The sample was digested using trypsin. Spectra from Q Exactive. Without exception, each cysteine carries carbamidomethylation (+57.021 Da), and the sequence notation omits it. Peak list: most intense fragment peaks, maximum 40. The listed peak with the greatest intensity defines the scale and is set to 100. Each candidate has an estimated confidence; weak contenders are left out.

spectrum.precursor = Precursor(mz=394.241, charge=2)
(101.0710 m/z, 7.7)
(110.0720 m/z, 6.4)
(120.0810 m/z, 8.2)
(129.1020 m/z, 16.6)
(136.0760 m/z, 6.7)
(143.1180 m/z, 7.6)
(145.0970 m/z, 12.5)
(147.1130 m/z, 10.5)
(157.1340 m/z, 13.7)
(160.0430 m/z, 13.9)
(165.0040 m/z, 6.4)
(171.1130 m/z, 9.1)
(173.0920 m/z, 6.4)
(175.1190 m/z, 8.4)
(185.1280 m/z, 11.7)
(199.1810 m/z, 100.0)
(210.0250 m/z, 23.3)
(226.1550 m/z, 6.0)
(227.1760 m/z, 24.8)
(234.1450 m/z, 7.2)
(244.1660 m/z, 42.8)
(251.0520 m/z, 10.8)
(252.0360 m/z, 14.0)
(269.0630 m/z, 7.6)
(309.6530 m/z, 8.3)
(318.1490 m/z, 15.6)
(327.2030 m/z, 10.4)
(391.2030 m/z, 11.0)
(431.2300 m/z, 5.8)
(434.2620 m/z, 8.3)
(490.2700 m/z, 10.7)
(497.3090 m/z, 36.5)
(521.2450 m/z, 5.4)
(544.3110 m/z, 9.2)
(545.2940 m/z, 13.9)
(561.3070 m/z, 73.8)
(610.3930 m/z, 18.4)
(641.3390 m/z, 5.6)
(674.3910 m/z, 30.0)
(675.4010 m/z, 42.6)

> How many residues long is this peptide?
Residue count: 7.

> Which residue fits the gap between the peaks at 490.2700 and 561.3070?
The step is 71.0370; alanine (A) has residue mass 71.0371 and matches it.

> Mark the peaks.
199.1810,a2
561.3070,y5
244.1660,y2
497.3090,y5-CH4SO
674.3910,y6
227.1760,b2
610.3930,y6-CH4SO
129.1020,y1-H2O
318.1490,int. AVM(ox)
157.1340,int. LA-CO
185.1280,int. LA
391.2030,y3
490.2700,y4
147.1130,y1
327.2030,y3-CH4SO
171.1130,int. AV
143.1180,int. AV-CO
226.1550,y2-H2O
431.2300,int. LAVM(ox)

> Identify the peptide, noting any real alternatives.
ILAVM(ox)PK (0.99)